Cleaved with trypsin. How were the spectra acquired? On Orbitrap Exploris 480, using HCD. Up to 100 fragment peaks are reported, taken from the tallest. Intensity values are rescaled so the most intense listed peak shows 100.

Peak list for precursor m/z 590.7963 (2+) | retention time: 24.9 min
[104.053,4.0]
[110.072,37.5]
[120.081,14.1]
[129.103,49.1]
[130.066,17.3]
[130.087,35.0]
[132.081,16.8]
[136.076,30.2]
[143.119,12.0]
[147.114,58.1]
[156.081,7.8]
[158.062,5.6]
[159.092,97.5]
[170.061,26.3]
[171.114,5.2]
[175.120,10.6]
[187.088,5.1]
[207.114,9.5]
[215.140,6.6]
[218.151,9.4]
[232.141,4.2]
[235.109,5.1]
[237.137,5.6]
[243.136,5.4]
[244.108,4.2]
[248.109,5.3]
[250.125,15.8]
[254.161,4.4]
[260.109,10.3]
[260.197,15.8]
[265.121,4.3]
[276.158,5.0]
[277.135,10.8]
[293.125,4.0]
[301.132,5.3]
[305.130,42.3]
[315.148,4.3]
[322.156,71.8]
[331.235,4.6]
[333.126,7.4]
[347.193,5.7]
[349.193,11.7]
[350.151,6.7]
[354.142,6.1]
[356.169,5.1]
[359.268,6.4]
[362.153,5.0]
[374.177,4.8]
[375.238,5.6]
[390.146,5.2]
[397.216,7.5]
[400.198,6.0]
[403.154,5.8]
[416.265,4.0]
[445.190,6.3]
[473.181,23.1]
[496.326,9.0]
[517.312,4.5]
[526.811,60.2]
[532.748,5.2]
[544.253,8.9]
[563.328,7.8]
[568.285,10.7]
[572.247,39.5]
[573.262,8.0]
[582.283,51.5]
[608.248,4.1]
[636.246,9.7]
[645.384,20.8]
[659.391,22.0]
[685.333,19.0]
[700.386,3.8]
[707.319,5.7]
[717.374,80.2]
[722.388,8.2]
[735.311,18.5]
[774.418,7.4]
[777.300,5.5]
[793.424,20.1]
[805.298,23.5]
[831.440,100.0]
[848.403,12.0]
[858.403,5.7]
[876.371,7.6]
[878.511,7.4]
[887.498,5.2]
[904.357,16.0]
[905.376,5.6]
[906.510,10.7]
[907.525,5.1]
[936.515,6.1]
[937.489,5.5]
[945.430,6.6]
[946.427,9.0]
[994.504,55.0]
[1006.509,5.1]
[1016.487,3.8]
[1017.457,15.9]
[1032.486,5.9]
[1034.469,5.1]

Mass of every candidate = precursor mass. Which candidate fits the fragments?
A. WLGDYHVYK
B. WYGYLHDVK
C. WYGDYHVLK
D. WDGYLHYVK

Pick C, WYGDYHVLK. Ion types: b and y; matched: 3 for A, 6 for B, 10 for C and 4 for D.

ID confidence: 0.99
Marked peaks:
immonium H	110.072
y1-H2O	129.103
y1-NH3	130.087
immonium Y	136.076
y1	147.114
immonium W	159.092
y2	260.197
a2	322.156
b2	350.151
y3	359.268
internal YHV	400.198
internal GDYH	473.181
y4	496.326
precursor-NH3++	582.283
y5	659.391
y6	774.418
y7	831.440
y8	994.504
b8	1034.469